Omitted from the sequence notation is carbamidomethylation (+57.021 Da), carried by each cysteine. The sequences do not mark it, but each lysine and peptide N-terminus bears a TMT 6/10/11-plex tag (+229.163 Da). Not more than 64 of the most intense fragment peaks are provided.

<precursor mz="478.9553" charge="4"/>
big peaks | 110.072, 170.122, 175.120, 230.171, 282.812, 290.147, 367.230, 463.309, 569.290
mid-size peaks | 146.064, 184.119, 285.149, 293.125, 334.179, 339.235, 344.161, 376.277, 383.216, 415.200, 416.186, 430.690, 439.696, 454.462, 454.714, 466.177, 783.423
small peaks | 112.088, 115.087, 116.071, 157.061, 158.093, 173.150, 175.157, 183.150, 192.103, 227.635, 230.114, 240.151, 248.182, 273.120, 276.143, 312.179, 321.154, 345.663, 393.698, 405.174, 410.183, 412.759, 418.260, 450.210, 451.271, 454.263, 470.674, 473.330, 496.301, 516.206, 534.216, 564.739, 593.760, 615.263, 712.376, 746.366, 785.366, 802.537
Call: HSDTDS[+79.9663]DRREDDR, probability 90%; alternatively HSDT[+79.9663]DSDRREDDR, probability 5%
The peaks do not settle the modification site.
Modified residues: phosphorylation on S6
Calculated monoisotopic mass: 1911.7911 Da
Backbone bonds with an ion: 11 of 12
Organism: Mus musculus
Measured neutral mass: 1911.792 Da
Peak annotations for the first candidate: [(110.072, "H immonium"), (112.088, "R-NH3 immonium"), (158.093, "y1-NH3"), (175.120, "y1"), (184.119, "b1^2"), (227.635, "b2^2"), (230.171, "tag ion"), (273.120, "y2-NH3"), (276.143, "b3-H2O^2"), (282.812, "y6^3"), (285.149, "b3^2"), (290.147, "y2"), (321.154, "y7^3"), (339.235, "a1"), (345.663, "y5^2"), (367.230, "b1"), (405.174, "y3"), (415.200, "y6-NH3^2"), (454.263, "b2"), (454.462, "precursor-H3PO4^4"), (454.714, "precursor-H3PO4^4 M+1"), (516.206, "y4-H2O"), (534.216, "y4"), (569.290, "b3"), (785.366, "b5")]

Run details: organism=Mus musculus. Conditions of this sample: strain: C57BL/6J; material: pancreatic islets.